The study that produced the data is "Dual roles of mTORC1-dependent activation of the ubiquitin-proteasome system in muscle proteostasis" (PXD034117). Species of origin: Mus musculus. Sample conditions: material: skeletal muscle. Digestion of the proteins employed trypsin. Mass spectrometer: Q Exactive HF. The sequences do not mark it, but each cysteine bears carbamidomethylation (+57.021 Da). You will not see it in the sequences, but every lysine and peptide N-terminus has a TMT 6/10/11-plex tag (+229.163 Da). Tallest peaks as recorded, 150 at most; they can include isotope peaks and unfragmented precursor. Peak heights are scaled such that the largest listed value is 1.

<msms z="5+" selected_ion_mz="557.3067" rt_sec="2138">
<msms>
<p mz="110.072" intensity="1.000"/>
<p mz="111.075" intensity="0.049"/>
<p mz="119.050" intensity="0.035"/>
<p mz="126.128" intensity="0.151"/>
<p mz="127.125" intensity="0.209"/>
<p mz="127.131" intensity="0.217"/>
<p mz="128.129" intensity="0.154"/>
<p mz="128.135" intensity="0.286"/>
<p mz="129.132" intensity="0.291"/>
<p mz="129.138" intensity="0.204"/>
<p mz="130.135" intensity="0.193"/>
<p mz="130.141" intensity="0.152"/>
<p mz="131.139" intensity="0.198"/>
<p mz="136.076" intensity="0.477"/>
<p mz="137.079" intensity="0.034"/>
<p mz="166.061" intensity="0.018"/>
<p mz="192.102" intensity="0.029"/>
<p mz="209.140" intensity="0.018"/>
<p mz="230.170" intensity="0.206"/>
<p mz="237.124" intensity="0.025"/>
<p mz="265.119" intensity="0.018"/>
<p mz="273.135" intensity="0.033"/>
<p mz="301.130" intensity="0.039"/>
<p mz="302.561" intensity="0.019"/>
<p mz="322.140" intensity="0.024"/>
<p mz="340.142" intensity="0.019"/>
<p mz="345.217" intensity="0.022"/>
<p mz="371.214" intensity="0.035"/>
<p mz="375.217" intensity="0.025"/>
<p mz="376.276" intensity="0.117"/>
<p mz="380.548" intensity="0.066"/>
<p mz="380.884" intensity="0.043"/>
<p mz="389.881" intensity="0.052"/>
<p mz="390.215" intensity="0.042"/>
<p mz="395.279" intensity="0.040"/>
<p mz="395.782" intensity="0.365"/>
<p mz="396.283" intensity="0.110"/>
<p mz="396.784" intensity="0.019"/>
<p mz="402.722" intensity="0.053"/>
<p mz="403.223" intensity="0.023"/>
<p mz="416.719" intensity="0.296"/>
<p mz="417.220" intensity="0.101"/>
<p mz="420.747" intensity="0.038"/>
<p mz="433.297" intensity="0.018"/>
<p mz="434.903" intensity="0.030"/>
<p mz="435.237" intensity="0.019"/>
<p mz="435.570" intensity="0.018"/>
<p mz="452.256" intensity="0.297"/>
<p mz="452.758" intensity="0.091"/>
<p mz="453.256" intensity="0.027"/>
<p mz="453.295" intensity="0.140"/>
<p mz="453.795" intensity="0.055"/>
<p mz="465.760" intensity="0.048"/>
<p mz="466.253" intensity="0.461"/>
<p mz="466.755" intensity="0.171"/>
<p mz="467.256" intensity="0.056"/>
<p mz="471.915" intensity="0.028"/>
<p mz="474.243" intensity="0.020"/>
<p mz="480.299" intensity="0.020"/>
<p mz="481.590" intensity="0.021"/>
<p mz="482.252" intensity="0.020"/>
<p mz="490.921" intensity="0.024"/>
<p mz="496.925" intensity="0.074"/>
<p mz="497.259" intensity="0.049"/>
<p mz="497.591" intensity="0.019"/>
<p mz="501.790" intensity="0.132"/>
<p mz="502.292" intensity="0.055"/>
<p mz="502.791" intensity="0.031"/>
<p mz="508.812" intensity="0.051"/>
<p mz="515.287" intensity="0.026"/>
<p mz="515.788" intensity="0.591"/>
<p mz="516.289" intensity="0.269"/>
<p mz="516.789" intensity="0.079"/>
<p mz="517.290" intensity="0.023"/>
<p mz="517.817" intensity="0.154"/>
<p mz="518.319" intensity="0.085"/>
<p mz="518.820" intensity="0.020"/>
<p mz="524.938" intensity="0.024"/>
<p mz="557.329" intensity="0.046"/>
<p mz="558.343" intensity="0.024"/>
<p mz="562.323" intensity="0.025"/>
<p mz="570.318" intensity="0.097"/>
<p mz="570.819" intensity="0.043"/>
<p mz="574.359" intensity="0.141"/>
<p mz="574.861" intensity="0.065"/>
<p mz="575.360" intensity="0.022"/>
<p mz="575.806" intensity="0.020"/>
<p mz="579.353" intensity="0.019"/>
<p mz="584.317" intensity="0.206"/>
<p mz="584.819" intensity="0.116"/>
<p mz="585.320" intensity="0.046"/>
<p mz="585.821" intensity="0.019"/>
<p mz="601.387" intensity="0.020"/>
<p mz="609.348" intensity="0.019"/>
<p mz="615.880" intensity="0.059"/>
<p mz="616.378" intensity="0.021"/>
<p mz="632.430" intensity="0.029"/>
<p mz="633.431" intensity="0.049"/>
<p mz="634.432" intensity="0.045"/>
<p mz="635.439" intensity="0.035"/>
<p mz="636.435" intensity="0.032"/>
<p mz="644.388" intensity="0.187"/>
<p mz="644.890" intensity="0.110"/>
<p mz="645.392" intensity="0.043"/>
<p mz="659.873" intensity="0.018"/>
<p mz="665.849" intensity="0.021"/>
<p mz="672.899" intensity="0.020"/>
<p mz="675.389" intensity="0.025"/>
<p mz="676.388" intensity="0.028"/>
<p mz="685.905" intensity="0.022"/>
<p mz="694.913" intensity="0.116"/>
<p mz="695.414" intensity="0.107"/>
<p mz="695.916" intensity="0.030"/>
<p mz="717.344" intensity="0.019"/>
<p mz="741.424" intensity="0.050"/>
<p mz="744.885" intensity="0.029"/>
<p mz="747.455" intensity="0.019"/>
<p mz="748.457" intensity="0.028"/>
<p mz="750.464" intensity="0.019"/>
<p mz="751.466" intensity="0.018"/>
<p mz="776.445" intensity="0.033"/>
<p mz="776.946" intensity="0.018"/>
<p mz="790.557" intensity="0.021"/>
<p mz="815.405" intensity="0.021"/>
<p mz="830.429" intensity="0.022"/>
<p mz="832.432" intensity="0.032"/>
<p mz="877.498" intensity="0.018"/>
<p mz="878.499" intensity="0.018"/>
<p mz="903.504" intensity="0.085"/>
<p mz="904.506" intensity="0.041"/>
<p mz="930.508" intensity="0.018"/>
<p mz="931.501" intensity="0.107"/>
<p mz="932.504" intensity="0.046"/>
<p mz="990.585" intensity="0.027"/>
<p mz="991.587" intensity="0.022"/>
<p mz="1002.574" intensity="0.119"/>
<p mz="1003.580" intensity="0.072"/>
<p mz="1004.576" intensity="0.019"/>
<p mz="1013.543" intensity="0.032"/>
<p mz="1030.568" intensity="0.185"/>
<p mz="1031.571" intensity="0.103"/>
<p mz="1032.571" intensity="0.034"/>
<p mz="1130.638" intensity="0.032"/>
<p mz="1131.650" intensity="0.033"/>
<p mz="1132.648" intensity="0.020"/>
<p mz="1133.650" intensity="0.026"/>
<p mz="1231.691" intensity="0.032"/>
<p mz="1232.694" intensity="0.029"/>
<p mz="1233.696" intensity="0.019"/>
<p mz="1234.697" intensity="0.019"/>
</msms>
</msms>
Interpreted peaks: 376.276 y1 +K, 790.557 y3 +GK, 395.782 y3^2+, 453.295 y4^2+ +D, 517.817 y5^2+ +E, 574.359 y6^2+ +L, 676.388 y8^2+ +GM[Oxidation], 832.432 b5, 416.719 b5^2+, 931.501 b6 +V, 466.253 b6^2+, 1030.568 b7 +V, 515.788 b7^2+, 584.317 b8^2+ +H, 389.881 b8^3+, 665.849 b9^2+ +Y, 744.885 b11^2+ +TG, 496.925 b11^3+, 508.812 y5-H2O^2+, 644.388 y8-CH4SO^2+, 815.405 b5-NH3, 1013.543 b7-NH3, 575.806 b8-NH3^2+, 903.504 a6, 1002.574 a7, 237.124 int. YT-CO, 265.119 int. YT, 273.135 int. HY-CO, 301.130 int. HY, 322.140 int. YTG, 110.072 H immonium, 136.076 Y immonium, 230.170 intact tag, 126.128 reporter ion, 127.125 reporter ion, 127.131 reporter ion, 128.129 reporter ion, 128.135 reporter ion, 129.132 reporter ion, 129.138 reporter ion, 130.135 reporter ion, 130.141 reporter ion, 131.139 reporter ion, 111.075 H immonium isotope, 137.079 Y immonium isotope, 390.215 b8^3+ isotope, 396.283 y3^2+ isotope, 396.784 y3^2+ 2nd isotope, 417.220 b5^2+ isotope, 453.795 y4^2+ isotope, 466.755 b6^2+ isotope, 467.256 b6^2+ 2nd isotope, 497.259 b11^3+ isotope, 497.591 b11^3+ 2nd isotope, 516.289 b7^2+ isotope, 516.789 b7^2+ 2nd isotope, 517.290 b7^2+ 3rd isotope, 518.319 y5^2+ isotope, 518.820 y5^2+ 2nd isotope, 574.861 y6^2+ isotope, 575.360 y6^2+ 2nd isotope, 584.819 b8^2+ isotope, 585.320 b8^2+ 2nd isotope, 585.821 b8^2+ 3rd isotope, 644.890 y8-CH4SO^2+ isotope, 645.392 y8-CH4SO^2+ 2nd isotope, 904.506 a6 isotope, 932.504 b6 isotope, 1003.580 a7 isotope, 1004.576 a7 2nd isotope, 1031.571 b7 isotope, 1032.571 b7 2nd isotope
Proposed peptide: RGQTCVVHYTGM[Oxidation]LEDGKK - 0.99
Modified residues: oxidation on M12
Mass error: +3.5 ppm
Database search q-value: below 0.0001
Source protein: Peptidyl-prolyl cis-trans isomerase FKBP1A (Fkbp1a, P26883)
Location: 19-36
Observed mass: 2781.497 Da
Order not shown by the fragments: R1-C5, G16-K17